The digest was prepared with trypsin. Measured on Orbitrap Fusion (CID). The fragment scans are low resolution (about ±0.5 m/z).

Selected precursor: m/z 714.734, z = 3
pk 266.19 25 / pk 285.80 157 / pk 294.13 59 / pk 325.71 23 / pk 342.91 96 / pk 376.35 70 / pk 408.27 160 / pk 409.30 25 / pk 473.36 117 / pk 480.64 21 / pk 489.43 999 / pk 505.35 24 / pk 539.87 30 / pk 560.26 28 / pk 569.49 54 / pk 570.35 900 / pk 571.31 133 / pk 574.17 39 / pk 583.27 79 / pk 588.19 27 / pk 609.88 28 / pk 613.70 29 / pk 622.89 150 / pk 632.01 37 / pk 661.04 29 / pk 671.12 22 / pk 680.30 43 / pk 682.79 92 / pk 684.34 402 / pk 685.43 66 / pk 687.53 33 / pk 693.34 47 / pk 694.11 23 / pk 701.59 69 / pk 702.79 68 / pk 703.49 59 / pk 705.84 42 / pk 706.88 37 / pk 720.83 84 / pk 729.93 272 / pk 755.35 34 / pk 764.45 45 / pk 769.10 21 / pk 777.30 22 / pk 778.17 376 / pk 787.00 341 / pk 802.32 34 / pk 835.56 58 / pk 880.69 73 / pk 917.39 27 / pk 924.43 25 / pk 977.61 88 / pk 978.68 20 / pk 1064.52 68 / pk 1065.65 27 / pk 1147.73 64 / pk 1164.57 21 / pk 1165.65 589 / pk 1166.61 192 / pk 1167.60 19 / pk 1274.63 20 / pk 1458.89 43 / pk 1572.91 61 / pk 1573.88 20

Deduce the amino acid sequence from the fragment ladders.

The precursor, m/z 714.734 with charge state 3+, has neutral mass 2141.180 Da.

y series read C-terminus first; origin at water plus a proton (19.018):
y1 376.35: +357.33 = K(+229.16)
y2 473.36: +97.01 = P
y3 570.35: +96.99 = P
y4 684.34: +113.99 = N
y6 880.69: +196.35 = a gap, perhaps P + V
y7 977.61: +96.92 = P
The whole peptide (MH+) lies 1164.58 above the last y ion, matching a gap that this step does not resolve

The b series goes from the N-terminus, and its starting value is a proton (1.007):
b 588.19: +587.18 = a gap that this step does not resolve
b 701.59: +113.40 = L/I
b 802.32: +100.73 = T
b 917.39: +115.07 = D
b 1064.52: +147.13 = perhaps F, or M(+15.99)
b 1165.65: +101.13 = T
b 1458.89: +293.24 = a gap, perhaps H + R
b 1572.91: +114.02 = N
Gap from the last b ion to MH+ - H2O: 551.27 = a gap that this step does not resolve

Reading, N- to C-terminus: {587.18}LTD{147.13}TP{196.35}NPPK[+229.1629] (unresolved stretches are given as masses). L is written for L/I.

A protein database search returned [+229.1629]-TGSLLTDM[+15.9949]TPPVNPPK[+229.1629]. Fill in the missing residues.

[+229.1629]-TGSL accounts for the 587.18 gap (calc. 587.348).
M[+15.9949] accounts for the 147.13 gap (calc. 147.035).
PV accounts for the 196.35 gap (calc. 196.121).
The peptide's calculated mass is 2141.181 Da.

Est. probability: 0.99
Annotated peaks: 285.80 (y3++), 342.91 (y4++), 376.35 (y1+), 473.36 (y2+), 489.43 (y7++), 539.87 (y8++), 570.35 (y3+), 571.31 (y3+ iso1), 583.27 (b9++), 588.19 (b4+), 613.70 (y9++), 622.89 (b10-H2O++), 632.01 (b10++), 671.12 (y10++), 680.30 (b11++), 684.34 (y4+), 685.43 (y4+ iso1), 701.59 (b5+), 720.83 (b12-H2O++), 729.93 (b12++), 778.17 (y12++), 787.00 (b13++), 802.32 (b6+), 835.56 (b14++), 880.69 (y6+), 917.39 (b7+), 977.61 (y7+), 978.68 (y7+ iso1), 1064.52 (b8+), 1065.65 (b8+ iso1), 1165.65 (b9+), 1166.61 (b9+ iso1), 1458.89 (b12+), 1572.91 (b13+), 1573.88 (b13+ iso1)